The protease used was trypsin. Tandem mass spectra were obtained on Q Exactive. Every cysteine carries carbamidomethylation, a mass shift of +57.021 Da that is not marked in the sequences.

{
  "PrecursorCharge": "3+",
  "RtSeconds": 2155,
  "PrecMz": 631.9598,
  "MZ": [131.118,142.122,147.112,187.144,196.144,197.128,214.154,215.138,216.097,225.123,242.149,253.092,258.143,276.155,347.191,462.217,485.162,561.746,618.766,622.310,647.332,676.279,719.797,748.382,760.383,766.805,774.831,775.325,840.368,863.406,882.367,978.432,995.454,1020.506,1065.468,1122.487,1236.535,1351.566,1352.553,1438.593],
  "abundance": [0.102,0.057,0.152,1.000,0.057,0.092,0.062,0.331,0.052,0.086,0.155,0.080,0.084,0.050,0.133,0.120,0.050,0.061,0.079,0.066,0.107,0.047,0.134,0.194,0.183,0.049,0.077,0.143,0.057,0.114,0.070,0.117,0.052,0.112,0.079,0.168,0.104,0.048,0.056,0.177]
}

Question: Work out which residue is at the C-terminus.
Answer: Lysine, symbol K.

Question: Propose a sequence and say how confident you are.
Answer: TILQSDNGSDDTGKDAEK
How sure: 99%

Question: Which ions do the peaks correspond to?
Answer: [(147.11, "y1"), (187.14, "a2"), (197.13, "b2-H2O"), (214.15, "internal LQ-CO"), (215.14, "b2"), (216.10, "internal QS"), (242.15, "internal LQ"), (258.14, "y2-H2O"), (276.16, "y2"), (347.19, "y3"), (462.22, "y4"), (561.75, "y11 2+"), (618.77, "y12 2+"), (647.33, "y6"), (676.28, "y13 2+"), (719.80, "y14 2+"), (748.38, "y7"), (840.37, "y16 2+"), (863.41, "y8"), (978.43, "y9"), (1065.47, "y10"), (1122.49, "y11"), (1236.54, "y12"), (1351.57, "y13"), (1438.59, "y14")]